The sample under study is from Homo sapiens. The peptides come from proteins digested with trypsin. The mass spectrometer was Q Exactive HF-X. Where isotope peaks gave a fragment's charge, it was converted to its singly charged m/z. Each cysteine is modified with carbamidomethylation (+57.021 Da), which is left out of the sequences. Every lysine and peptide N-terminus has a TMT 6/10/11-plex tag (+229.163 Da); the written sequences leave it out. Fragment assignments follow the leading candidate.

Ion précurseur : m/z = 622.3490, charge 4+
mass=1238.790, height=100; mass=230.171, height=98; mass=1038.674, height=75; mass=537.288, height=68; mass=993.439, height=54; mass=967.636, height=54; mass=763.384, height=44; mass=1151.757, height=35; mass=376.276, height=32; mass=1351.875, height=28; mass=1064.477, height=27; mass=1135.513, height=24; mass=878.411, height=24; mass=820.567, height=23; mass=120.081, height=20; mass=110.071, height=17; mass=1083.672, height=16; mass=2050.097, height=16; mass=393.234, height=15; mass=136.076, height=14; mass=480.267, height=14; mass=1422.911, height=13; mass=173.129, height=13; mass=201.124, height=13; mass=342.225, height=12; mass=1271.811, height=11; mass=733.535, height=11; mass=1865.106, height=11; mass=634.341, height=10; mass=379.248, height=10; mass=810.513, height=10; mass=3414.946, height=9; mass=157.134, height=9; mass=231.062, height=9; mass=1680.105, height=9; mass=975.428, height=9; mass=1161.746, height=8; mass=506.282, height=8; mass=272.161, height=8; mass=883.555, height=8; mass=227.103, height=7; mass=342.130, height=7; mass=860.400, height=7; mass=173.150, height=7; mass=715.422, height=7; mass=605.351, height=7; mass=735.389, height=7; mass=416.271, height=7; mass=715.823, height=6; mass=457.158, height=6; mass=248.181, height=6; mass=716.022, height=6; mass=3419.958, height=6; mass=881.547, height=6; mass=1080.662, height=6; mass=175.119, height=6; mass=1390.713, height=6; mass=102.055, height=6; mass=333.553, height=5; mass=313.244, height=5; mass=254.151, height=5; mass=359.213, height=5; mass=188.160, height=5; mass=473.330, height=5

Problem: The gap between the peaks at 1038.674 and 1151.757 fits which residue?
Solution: Gap of 113.083 observed, consistent with residue mass 113.084 for leucine or isoleucine (L/I).

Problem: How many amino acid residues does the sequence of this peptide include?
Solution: The peptide is 17 residues long.

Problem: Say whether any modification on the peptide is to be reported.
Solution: Negative.

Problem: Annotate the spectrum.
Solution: y1+ +K 376.276, y2+ +K 733.535, y3+ +S 820.567, y4+ +F 967.636, y5+ +A 1038.674, y6+ +L 1151.757, y7+ +S 1238.790, y8+ +I 1351.875, y9+ +A 1422.911, b1+ +Y 393.234, b2+ +S 480.267, b3+ +G 537.288, b4+ +P 634.341, b5+ +E 763.384, b6+ +D 878.411, b7+ +D 993.439, b8+ +A 1064.477, b9+ +A 1135.513, b6-H2O+ 860.400, b7-H2O+ 975.428, a5+ 735.389, int IS-CO 173.129, int IS 201.124, int PE 227.103, int DD 231.062, int AIS-H2O 254.151, int AIS 272.161, int PED 342.130, int PEDD 457.158, E immonium 102.055, F immonium 120.081, Y immonium 136.076, cleaved tag 230.171

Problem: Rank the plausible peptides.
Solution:
* YSGPEDDAAISLAFSKK [99%]

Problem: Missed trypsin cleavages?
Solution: 1, namely after K16.

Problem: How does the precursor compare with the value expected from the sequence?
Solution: Computed m/z 622.3491, giving -0.2 ppm error.